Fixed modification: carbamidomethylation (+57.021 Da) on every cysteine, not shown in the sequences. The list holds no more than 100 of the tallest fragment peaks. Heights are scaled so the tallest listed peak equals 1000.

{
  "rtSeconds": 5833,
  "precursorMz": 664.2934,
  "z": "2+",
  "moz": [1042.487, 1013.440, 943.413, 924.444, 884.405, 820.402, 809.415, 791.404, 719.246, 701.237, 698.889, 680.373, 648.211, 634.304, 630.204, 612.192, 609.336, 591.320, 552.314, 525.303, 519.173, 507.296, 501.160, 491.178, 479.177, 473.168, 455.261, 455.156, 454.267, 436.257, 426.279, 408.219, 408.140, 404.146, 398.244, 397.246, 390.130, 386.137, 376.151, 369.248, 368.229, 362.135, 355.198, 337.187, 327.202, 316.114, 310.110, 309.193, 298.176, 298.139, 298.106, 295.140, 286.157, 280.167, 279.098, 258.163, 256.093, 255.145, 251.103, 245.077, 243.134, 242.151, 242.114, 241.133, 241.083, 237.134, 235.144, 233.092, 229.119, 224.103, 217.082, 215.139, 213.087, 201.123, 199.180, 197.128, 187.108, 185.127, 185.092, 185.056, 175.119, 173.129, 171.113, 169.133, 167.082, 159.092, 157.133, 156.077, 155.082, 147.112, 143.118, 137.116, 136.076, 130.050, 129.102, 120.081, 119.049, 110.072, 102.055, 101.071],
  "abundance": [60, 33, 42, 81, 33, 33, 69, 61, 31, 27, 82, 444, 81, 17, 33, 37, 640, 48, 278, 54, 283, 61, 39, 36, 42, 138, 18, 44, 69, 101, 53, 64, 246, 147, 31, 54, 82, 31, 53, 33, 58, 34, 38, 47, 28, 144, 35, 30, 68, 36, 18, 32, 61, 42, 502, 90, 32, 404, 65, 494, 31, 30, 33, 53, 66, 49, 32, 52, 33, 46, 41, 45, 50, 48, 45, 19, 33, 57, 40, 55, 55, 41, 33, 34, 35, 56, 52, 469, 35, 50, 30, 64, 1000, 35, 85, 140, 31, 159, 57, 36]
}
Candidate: (-17.03)-QEYDEAGPSIVH
Posterior probability: 0.99
Elemental formula: C58H82N14O22; Calculated mass: 1326.5728 Da; Neutral mass: 1326.572 Da; Residues whose order the peaks leave open: Q1-E2
Ions assigned: 136.08 (immonium Y) | 609.34 (y6) | 279.10 (internal YD) | 245.08 (internal DE) | 156.08 (y1) | 680.37 (y7) | 255.15 (y2) | 519.17 (b4) | 552.31 (y5) | 408.14 (internal EYD) | 110.07 (immonium H) | 404.15 (b3) | 316.11 (internal DEA) | 390.13 (internal EYD-18) | 648.21 (b5) | 924.44 (y9) | 809.42 (y8) | 298.18 (internal PSI) | 241.08 (b2) | 251.10 (internal YD-28) | 791.40 (y8-18) | 368.23 (y3) | 102.06 (immonium E) | 397.25 (internal PSIV) | 376.15 (a3) | 213.09 (a2) | 237.13 (y2-18) | 591.32 (y6-18) | 201.12 (internal SI) | 224.10 (internal GPS-18) | 280.17 (internal PSI-18) | 479.18 (internal YDEA) | 217.08 (internal DE-28) | 173.13 (internal SI-28) | 185.09 (internal PS) | 501.16 (b4-18) | 355.20 (internal GPSI) | 491.18 (a4) | 101.07 (immonium Q) | 155.08 (internal GP) | 167.08 (internal PS-18) | 242.11 (internal GPS) | 630.20 (b5-18) | 386.14 (b3-18) | 719.25 (b6) | 701.24 (b6-18) | 298.11 (internal DEA-18) | 455.26 (y4)

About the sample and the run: Sample organism: Homo sapiens. Recorded for this sample: material: prostate tissue, formalin-fixed paraffin-embedded; method: Super-SILAC spike-in standard, SAX fractionation, Q Exactive; extract: whole cell protein extract, FASP digest. The technique used to fragment the peptides was HCD.